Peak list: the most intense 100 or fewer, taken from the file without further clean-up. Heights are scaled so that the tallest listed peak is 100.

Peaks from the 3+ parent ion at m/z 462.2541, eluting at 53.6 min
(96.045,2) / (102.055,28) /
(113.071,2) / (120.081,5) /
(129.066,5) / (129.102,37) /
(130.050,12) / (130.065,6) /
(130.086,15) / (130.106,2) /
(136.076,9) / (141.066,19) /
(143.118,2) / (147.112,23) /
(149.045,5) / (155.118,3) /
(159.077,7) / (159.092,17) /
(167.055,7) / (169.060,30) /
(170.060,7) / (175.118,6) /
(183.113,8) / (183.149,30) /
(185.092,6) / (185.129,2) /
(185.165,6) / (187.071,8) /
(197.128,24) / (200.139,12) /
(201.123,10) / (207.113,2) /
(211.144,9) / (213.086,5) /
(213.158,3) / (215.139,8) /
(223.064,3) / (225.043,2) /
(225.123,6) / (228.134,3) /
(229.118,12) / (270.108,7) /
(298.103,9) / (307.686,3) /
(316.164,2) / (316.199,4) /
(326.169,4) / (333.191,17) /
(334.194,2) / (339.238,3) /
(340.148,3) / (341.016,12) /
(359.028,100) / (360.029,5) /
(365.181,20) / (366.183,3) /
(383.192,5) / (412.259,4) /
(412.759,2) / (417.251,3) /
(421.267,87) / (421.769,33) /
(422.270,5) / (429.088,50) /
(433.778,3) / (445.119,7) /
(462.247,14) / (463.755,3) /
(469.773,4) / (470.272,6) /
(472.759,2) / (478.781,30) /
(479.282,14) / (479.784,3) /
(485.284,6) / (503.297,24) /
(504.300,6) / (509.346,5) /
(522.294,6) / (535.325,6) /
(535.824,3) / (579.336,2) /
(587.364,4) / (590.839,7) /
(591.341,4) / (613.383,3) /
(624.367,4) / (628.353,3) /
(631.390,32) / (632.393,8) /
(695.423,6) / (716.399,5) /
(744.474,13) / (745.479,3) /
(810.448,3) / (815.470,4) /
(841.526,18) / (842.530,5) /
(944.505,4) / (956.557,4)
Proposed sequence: EGEIDPIKGIWK (prob. 99%)
Theoretical neutral mass: 1383.7398 Da
Backbone bonds with an ion: 10 of 11
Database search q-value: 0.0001
Measured neutral mass: 1383.740 Da
Order not fixed by the main ion series: G9-I10
Ion assignments: y1 (147.112); y2 (333.191); y4 (503.297); y5 (631.390); y5++ (316.199); y6 (744.474); y7 (841.526); y7++ (421.267); y8 (956.557); y8++ (478.781); y9++ (535.325); y11++ (628.353); b2 (187.071); y1-H2O (129.102); y1-NH3 (130.086); y2-NH3 (316.164); y4-H2O (485.284); y5-NH3++ (307.686); y8-H2O++ (469.773); y8-NH3++ (470.272); y10-H2O++ (590.839); b2-H2O (169.060); b3-H2O (298.103); a1 (102.055); a2 (159.077); internal PI-CO (183.149); internal DP-CO (185.092); internal ID-CO (201.123); internal PI (211.144); internal DP (213.086); internal ID (229.118); internal IDP (326.169); internal PIK (339.238); internal PIKGI (509.346); internal PIKGIW (695.423); Imm-W (159.092); y2 isotope (334.194); y7++ isotope (421.769); y7++ 2nd isotope (422.270); y8++ isotope (479.282); y8++ 2nd isotope (479.784); y4 isotope (504.300); y9++ isotope (535.824); y10-H2O++ isotope (591.341); y5 isotope (632.393); y6 isotope (745.479); y7 isotope (842.530)

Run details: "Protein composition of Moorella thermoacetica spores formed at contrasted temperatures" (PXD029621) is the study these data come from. Sample source (organism): Moorella thermoacetica ATCC 39073. Sample conditions: strain: ATCC 39073; material: spores; treatment: sporulation at 55 °C; medium: meat liver agar; extract: total spore protein extract. enzyme=trypsin. Mass spectrometer: Exactive Plus. Fragmentation method: HCD.